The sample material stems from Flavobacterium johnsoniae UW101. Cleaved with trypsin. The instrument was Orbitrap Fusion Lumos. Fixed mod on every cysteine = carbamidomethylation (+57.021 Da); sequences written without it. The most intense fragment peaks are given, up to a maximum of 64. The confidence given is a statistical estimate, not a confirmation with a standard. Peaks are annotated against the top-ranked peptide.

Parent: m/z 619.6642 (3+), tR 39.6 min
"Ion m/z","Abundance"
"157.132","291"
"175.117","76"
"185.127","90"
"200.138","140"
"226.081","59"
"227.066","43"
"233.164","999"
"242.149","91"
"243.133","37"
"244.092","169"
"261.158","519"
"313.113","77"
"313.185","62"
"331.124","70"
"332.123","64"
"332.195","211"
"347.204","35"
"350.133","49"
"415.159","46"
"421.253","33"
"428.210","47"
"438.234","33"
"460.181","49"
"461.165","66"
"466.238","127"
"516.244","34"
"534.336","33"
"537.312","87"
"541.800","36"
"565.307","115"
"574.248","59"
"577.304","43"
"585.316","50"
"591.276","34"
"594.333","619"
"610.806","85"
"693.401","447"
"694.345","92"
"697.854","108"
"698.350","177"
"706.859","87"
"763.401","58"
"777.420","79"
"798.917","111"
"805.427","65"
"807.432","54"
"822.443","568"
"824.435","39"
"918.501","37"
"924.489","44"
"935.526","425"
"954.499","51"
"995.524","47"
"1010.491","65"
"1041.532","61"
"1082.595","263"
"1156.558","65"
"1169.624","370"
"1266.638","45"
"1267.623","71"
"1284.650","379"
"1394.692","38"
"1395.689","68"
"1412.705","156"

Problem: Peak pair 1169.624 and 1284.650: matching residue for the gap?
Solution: Gap 115.026: aspartate (D), residue mass 115.027.

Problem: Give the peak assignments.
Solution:
157.132 int LA-CO
185.127 int LA
233.164 a(2)
242.149 int IQ
243.133 int LE
244.092 int QD
261.158 b(2)
313.113 int QDS-H2O
313.185 int AIQ
331.124 int QDS
332.123 int DSF-H2O
332.195 b(3)
347.204 y(6)++
350.133 int DSF
428.210 int AIQD
537.312 y(4)
541.800 y(9)++
577.304 y(5)-NH3
585.316 y(10)++
594.333 y(5)
693.401 y(6)
697.854 y(12)-H2O++
698.350 y(12)-NH3++
706.859 y(12)++
763.401 y(13)++
798.917 y(14)++
822.443 y(7)
918.501 y(8)-NH3
935.526 y(8)
1082.595 y(9)
1169.624 y(10)
1266.638 y(11)-H2O
1267.623 y(11)-NH3
1284.650 y(11)
1394.692 y(12)-H2O
1395.689 y(12)-NH3
1412.705 y(12)

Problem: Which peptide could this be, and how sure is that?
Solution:
* FLAIQDSFLEVGSFRK: very high

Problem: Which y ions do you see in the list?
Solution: y4, y5, y6, y7, y8, y9, y10, y11, y12, y13 and y14.

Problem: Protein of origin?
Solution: DNA mismatch repair protein MutS domain protein (Fjoh_2913, A5FFT2), residues 80 to 95.

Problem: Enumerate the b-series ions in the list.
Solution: b2 and b3.

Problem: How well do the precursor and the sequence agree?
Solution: The theoretical value, m/z 619.6684, yields a relative error of -6.7 ppm.